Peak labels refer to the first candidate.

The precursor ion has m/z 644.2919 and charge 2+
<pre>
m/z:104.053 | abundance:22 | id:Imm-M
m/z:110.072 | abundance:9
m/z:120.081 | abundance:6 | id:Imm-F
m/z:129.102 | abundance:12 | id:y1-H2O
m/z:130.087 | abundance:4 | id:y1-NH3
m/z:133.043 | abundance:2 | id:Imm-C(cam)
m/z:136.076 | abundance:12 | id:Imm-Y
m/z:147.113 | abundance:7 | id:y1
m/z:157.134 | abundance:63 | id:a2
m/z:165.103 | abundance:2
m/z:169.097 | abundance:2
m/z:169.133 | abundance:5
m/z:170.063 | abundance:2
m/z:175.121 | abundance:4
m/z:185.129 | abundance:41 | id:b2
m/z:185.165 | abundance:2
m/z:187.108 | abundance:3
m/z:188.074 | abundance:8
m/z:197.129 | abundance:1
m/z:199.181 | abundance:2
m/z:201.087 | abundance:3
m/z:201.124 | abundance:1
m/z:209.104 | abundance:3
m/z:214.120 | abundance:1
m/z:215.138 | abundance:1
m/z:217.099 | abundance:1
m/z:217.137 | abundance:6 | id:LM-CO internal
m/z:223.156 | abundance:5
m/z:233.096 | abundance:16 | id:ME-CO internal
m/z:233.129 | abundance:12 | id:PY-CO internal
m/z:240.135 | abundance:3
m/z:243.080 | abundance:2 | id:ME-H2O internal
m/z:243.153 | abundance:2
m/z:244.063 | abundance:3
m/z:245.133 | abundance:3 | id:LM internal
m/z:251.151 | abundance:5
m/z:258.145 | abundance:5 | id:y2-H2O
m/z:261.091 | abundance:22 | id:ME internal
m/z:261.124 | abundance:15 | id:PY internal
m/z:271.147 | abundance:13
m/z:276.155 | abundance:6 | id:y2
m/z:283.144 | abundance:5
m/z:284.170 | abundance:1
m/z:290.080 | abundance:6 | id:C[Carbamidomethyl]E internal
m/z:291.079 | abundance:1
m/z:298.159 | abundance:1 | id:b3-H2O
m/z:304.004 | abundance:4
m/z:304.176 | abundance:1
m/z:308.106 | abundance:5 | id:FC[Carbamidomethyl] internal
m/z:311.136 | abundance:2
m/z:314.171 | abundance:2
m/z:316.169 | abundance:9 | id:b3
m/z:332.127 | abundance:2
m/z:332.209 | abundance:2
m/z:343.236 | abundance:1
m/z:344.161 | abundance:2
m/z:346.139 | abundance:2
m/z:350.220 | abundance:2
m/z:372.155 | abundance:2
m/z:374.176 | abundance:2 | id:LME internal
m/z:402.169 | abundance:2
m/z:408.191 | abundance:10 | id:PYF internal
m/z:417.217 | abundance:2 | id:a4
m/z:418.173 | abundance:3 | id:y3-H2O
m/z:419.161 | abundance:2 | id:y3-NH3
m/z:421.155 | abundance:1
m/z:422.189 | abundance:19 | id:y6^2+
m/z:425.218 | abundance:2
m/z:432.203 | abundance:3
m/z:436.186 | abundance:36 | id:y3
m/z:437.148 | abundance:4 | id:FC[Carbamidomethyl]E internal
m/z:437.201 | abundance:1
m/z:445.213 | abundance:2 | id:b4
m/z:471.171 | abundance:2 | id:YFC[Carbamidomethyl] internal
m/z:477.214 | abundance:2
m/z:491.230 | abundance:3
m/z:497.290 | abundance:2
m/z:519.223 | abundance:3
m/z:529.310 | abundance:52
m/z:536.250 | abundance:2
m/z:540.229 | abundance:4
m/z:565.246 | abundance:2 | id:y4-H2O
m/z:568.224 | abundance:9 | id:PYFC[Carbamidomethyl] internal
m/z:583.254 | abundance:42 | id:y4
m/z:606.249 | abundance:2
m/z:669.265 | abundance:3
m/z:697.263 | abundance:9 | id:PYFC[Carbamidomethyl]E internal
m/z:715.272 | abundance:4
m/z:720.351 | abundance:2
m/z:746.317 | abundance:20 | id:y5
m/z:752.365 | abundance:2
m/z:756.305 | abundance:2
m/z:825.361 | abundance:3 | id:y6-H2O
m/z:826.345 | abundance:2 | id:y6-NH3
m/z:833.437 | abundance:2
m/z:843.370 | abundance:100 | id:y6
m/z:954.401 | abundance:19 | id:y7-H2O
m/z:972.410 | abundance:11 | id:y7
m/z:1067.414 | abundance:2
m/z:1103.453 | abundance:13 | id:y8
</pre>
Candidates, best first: {"ALMEPYFC[Carbamidomethyl]EK": "99%"}
Elemental formula: C58H86N12O17S2 | Calculated mass: 1286.5675 Da | Bond coverage: 8 of 9 | Protein match: cysteine desulfurase (nifS, A0AAI8QG93) | Species: Helicobacter cinaedi | Order taken from the database: A1-L2

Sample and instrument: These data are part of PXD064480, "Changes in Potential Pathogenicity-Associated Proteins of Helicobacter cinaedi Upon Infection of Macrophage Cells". Species sampled: Helicobacter cinaedi CCUG 18818 = ATCC BAA-847. Recorded for this sample: strain: ATCC BAA-847. The digestion used trypsin. The instrument used was Q Exactive HF.